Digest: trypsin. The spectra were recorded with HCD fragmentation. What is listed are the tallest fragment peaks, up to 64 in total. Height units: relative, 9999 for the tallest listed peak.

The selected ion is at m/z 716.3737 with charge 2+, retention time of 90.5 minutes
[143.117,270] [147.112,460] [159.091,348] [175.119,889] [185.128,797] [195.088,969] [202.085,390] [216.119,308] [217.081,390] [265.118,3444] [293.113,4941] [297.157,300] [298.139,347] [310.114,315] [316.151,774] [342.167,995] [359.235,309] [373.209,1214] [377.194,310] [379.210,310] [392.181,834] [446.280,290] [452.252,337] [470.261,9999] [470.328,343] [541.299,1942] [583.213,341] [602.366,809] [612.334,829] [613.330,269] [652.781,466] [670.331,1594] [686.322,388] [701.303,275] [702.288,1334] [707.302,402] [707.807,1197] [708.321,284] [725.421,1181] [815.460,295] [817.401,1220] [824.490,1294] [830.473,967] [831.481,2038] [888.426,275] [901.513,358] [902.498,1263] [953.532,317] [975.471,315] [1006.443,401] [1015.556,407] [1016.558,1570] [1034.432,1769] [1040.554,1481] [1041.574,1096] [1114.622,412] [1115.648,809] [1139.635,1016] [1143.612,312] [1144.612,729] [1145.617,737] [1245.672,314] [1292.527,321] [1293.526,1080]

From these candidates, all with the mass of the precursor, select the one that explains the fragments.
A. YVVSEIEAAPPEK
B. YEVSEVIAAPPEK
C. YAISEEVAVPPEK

YEVSEVIAAPPEK, choice B.

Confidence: 0.99
Peak assignments: 147.112 is y1, 185.128 is internal IA, 217.081 is internal SE, 265.118 is a2, 293.113 is b2, 298.139 is internal EVS-H2O, 316.151 is internal EVS, 373.209 is y3, 392.181 is b3, 452.252 is y4-H2O, 470.261 is y4, 541.299 is y5, 612.334 is y6, 725.421 is y7, 824.490 is y8, 953.532 is y9, 1040.554 is y10, 1139.635 is y11